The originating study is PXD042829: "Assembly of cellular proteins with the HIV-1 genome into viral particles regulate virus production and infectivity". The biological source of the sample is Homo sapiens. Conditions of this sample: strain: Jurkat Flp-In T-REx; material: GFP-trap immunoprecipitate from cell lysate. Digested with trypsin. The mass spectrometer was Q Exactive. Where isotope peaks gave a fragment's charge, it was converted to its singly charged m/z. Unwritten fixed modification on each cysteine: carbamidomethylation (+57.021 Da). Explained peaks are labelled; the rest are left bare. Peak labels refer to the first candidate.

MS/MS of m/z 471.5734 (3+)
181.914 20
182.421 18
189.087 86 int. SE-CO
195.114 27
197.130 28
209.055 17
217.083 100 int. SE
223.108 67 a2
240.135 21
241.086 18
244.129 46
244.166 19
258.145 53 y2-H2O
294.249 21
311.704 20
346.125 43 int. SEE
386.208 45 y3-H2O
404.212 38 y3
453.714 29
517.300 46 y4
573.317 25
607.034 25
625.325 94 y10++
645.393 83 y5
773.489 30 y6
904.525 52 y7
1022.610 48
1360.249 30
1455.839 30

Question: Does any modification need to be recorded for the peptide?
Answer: None to report.

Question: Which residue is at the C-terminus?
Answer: K = lysine.

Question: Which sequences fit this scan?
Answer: {"YSEEMKKIQEK": 0.99}

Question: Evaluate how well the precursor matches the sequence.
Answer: Error in ppm: -2.4 (calculated m/z 471.5745).